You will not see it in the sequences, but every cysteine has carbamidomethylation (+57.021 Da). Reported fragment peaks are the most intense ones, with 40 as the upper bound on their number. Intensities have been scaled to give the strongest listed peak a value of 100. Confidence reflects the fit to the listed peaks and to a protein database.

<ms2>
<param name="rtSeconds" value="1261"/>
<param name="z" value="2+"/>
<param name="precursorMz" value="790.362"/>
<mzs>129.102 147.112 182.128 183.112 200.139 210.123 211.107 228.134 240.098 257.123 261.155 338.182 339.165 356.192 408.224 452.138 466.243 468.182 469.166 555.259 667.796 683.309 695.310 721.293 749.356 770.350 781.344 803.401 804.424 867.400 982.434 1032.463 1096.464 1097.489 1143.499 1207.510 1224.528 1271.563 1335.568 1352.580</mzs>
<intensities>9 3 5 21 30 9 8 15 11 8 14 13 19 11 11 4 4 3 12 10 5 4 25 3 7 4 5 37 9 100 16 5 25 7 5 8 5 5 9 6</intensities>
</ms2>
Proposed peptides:
1) QVQQNDPSQM[+15.9949]FNK - 0.99
Chemical formula: C65H102N20O24S
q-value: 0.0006
Observed mass: 1578.709 Da
Marked peaks: 129.102: y1-H2O | 147.112: y1 | 200.139: a2 | 210.123: b2-H2O | 211.107: b2-NH3 | 228.134: b2 | 257.123: QQ internal | 261.155: y2 | 338.182: b3-H2O | 339.165: b3-NH3 | 356.192: b3 | 408.224: y3 | 466.243: b4-H2O | 555.259: y4 | 667.796: y11-H2O++ | 683.309: y5 | 695.310: b6-H2O | 721.293: PSQM[+15.9949]FN internal | 770.350: y6 | 781.344: parent-H2O++ | 803.401: y7-CH4SO | 867.400: y7 | 982.434: y8 | 1096.464: y9 | 1207.510: y10-NH3 | 1224.528: y10 | 1335.568: y11-NH3 | 1352.580: y11

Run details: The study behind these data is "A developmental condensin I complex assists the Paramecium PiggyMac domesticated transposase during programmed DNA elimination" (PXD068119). The biological source of the sample is Paramecium tetraurelia. For digestion, trypsin was used. MS instrument: timsTOF Pro 2.